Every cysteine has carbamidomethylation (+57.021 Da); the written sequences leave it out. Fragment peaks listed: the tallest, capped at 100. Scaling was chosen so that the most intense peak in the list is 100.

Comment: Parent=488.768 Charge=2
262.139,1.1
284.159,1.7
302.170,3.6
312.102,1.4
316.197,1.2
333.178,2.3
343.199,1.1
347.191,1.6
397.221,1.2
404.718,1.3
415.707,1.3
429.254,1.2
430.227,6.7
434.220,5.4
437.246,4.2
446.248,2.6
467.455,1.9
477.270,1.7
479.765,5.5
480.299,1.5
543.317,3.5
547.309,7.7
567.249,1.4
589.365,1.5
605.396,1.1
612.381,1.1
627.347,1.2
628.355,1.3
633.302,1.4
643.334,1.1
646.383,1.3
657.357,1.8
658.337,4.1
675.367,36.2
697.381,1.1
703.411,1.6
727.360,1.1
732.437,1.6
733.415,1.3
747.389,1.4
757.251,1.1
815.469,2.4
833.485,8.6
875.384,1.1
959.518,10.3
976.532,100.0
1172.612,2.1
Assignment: GK[hydroxyisobutyryl]ASLTADK (prob. 35%); or something else (prob. 65%)
Peaks accounted for: 262.139: y2+ | 333.178: y3+ | 343.199: b3+ | 430.227: b4+ | 434.220: y4+ | 479.765: precursor-H2O++ | 543.317: b5+ | 547.309: y5+ | 697.381: b7-H2O+ | 976.532: precursor+

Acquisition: The sample material stems from Mus musculus. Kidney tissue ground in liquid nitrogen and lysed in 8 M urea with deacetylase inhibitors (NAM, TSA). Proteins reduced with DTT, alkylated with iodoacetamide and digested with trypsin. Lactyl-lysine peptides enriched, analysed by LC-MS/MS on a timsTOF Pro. Protein digestion was performed with trypsin. The mass spectrometer was timsTOF Pro. Charge deconvolution was applied to those fragments whose charge was readable.